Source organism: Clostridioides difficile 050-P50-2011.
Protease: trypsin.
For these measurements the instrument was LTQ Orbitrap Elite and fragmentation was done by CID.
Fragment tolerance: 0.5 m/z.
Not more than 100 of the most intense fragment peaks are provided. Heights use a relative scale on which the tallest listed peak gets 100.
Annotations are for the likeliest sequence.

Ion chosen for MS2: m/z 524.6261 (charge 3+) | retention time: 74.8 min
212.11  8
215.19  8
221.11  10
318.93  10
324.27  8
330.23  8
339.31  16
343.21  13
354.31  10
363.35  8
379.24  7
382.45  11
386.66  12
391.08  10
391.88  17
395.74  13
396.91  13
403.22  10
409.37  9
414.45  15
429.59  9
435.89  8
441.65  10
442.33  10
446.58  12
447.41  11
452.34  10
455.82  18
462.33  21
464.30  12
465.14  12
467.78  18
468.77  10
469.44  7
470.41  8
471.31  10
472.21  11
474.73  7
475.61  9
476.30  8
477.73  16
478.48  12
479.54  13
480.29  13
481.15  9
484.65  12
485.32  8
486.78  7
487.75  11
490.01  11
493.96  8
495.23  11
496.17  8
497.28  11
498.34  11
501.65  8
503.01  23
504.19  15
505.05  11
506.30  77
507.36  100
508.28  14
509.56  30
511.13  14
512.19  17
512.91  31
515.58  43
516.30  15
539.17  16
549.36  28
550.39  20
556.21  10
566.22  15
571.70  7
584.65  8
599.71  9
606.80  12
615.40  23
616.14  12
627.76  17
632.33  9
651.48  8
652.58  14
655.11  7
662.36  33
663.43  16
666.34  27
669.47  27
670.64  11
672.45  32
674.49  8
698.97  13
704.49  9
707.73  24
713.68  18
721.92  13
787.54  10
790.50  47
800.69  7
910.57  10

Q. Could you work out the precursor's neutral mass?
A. By the relation M = (m/z − 1.00728) × 3, M is 1570.856 Da.

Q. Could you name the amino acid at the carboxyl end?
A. Lysine (K)

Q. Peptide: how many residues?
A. 15 residues long.

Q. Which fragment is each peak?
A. 462.33 (y4), 549.36 (y5), 662.36 (y6), 790.50 (y7), 395.74 (y7++), 452.34 (y8++), 615.40 (y11++), 707.73 (y13++), 343.21 (b4), 442.33 (b5), 669.47 (b7), 391.88 (b8++), 910.57 (b9), 455.82 (b9++), 713.68 (b14++), 212.11 (b3-H2O), 651.48 (b7-H2O), 663.43 (y6 13C), 670.64 (b7 13C)

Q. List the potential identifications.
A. GTAIVNLLQLSADEK
Confidence in the match: 99%